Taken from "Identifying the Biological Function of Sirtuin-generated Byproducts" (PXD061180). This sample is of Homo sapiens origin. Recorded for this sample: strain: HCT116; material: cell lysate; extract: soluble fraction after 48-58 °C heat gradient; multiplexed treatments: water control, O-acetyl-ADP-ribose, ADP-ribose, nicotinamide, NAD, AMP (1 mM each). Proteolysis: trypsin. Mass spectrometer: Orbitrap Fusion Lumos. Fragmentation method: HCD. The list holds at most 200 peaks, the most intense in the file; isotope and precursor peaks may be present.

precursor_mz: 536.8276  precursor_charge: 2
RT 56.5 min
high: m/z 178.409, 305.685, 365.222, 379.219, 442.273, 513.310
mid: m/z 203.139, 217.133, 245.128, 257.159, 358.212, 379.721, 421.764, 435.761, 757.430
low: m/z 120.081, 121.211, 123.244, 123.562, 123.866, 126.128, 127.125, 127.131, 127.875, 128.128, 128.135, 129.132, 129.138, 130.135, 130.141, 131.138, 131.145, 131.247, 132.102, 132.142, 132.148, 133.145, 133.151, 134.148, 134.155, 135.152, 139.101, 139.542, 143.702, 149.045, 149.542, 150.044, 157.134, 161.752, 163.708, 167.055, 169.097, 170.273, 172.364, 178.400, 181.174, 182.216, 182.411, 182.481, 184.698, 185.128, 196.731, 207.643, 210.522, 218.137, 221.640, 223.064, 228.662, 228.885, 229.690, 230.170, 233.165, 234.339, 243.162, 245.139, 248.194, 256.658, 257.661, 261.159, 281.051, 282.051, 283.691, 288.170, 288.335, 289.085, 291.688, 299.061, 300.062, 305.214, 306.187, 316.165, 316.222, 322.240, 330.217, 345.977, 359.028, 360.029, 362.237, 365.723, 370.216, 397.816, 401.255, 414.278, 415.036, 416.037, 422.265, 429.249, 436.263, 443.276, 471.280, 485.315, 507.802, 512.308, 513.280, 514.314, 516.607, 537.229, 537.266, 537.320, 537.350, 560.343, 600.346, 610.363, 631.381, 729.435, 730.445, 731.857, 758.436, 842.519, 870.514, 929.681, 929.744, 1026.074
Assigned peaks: 203.14 y2 +AL, 316.22 y3 +L, 560.34 y5 +PF, 631.38 y6 +A, 442.27 b1 +(tmtpro)-H, 513.31 b2 +A, 610.36 b3 +P, 757.43 b4 +F, 379.22 b4^2, 870.51 b5 +L, 435.76 b5^2, 471.28 b6^2 +A, 185.13 y2-H2O, 370.22 b4-H2O^2, 414.28 a1, 485.32 a2, 729.44 a4, 842.52 a5, 169.10 AP internal, 217.13 PF-CO internal, 233.17 FL-CO internal, 245.13 PF internal, 261.16 FL internal, 316.17 APF internal, 358.21 PFL internal, 429.25 APFL internal, 120.08 immonium F, 305.21 whole tag, 126.13 tag reporter, 127.13 tag reporter, 127.13 tag reporter, 128.13 tag reporter, 128.14 tag reporter, 129.13 tag reporter, 129.14 tag reporter, 130.14 tag reporter, 130.14 tag reporter, 131.14 tag reporter, 131.15 tag reporter, 132.14 tag reporter, 132.15 tag reporter, 133.15 tag reporter, 133.15 tag reporter, 134.15 tag reporter, 134.16 tag reporter, 135.15 tag reporter, 218.14 PF-CO internal 13C, 379.72 b4^2 13C, 436.26 b5^2 13C, 443.28 b1 13C, 514.31 b2 13C, 730.45 a4 13C, 758.44 b4 13C
ID: (tmtpro)-HAPFLAL
Certainty: confident, 98%
Modified residues: a TMTpro tag on the N-terminus
Formula: C46[13C]7H82N10[15N]2O11
Calculated mass: 1071.6402 Da
Mass error: +0.5 ppm
Intensity explained: 55%
Backbone bonds with an ion: 6 of 6
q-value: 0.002
Protein match: DNA-binding protein REPIN1 (REPIN1, Q9BWE0)
Location: 96-102
Specificity: one end was not made by the enzyme
Order taken from the database: none